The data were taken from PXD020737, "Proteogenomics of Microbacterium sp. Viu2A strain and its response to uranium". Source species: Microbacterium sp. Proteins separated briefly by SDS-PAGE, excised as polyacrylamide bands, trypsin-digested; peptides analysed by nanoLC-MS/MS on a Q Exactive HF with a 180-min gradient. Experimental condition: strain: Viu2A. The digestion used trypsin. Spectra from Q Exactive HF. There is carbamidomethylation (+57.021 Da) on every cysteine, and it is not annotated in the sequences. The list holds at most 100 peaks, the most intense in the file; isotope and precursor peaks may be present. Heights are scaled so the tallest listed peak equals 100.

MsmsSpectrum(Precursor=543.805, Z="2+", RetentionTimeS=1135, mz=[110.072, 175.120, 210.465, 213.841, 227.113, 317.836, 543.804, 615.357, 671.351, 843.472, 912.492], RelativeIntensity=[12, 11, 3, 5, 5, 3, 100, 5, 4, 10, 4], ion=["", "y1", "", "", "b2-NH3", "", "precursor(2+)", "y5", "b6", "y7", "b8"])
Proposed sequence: SRVEQAIQR (confidence 99%)
Modified residues: none; Formula: C44H79N17O15; Calculated monoisotopic mass: 1085.5942 Da; Matched intensity: 86%; Backbone bonds with an ion: 4 of 8; Protein match: Tryptophan synthase alpha chain (trpA, A0AAJ5VEB7); Position in protein: 2-10; Order not shown by the fragments: S1-R2, V3-E4, Q5-A6, I7-Q8